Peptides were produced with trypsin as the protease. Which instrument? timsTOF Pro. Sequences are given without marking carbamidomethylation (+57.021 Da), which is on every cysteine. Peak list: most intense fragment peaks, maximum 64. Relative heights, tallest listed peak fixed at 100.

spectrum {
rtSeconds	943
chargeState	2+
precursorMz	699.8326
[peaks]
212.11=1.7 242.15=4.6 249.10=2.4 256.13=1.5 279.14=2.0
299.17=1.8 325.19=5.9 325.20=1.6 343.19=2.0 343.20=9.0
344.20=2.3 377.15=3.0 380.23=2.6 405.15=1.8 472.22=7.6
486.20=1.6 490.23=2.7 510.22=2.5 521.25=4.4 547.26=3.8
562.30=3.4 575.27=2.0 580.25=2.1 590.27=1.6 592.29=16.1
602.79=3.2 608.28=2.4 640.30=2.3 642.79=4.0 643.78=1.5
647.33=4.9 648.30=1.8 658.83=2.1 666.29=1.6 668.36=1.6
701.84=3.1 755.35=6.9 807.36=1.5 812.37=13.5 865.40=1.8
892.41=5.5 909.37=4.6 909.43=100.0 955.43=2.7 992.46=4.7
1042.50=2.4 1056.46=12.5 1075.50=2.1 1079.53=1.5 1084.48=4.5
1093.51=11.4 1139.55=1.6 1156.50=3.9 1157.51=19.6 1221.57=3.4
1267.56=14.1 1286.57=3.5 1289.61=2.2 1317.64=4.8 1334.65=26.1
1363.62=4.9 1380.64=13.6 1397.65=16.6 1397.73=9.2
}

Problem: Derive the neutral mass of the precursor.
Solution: Multiplying (m/z − 1.00728) by 2 gives a neutral mass of 1397.651 Da.

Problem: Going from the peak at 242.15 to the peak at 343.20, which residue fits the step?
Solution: Delta = 101.05; match: threonine (T) (residue mass 101.05).

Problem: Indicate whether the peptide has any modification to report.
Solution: Reportable modification: yes; oxidation on M4.

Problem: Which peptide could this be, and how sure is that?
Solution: IQTM[Oxidation]PGYANTMR [secure, 99%]

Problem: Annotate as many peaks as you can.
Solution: b2 (242.15); b3-H2O (325.19); b3 (343.20); int QTM[Oxidation] (377.15); b4-H2O (472.22); b4 (490.23); y4 (521.25); y5-NH3 (575.27); y5 (592.29); y6 (755.35); b7 (807.36); y7 (812.37); y8-NH3 (892.41); y8 (909.43); b9 (992.46); y9 (1056.46); b10-H2O (1075.50); b10 (1093.51); y10 (1157.51); y11-CH4SO (1221.57); y11-H2O (1267.56)

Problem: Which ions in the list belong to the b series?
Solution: b2, b3, b4, b7, b9 and b10.